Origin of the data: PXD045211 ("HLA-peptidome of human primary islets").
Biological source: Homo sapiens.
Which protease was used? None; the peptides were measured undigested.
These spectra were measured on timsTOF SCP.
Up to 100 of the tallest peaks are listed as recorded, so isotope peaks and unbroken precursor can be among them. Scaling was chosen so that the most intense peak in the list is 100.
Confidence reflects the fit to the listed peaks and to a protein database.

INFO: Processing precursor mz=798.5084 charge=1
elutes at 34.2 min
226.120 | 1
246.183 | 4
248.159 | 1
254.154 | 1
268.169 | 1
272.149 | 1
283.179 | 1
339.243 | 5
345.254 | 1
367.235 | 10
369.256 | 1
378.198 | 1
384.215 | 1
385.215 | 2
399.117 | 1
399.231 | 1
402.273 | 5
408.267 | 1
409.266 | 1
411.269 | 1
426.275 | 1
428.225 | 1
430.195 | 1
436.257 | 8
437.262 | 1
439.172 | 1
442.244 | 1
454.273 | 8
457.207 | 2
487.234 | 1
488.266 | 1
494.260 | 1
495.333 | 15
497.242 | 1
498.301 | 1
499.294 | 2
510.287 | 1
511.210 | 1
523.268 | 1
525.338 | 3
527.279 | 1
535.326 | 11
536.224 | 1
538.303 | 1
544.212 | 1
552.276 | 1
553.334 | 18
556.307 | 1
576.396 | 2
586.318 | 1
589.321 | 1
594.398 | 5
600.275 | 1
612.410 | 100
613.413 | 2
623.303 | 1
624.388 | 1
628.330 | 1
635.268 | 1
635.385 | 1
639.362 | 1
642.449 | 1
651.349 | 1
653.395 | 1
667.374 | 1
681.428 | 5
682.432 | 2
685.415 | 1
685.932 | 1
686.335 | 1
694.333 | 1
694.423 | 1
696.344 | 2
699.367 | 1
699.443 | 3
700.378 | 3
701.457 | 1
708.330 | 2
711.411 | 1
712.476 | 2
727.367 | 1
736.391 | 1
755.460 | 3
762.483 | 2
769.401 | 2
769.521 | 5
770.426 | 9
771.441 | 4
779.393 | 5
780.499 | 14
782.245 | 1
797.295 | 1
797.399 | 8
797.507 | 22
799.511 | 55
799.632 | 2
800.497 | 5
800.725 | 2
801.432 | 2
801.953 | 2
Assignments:
* 246.183 = y(2)
* 268.169 = PLG internal
* 345.254 = y(3)
* 367.235 = VPLG internal
* 402.273 = y(4)
* 426.275 = a(5)
* 436.257 = b(5)-H2O
* 437.262 = b(5)-H2O isotope
* 454.273 = b(5)
* 495.333 = PLGVK internal
* 525.338 = a(6)
* 535.326 = b(6)-H2O
* 553.334 = b(6)
* 612.410 = y(6)
* 613.413 = y(6) isotope
* 681.428 = b(7)
* 682.432 = b(7) isotope
* 780.499 = p-H2O
Call: SVPLGVKV [secure, 99%]
PTMs: none | Chemical formula: C37H67N9O10 | Mass error: +0.0 ppm | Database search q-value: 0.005 | Precursor neutral mass: 797.501 Da | Residues the ladder does not order: S1-V2, P3-L4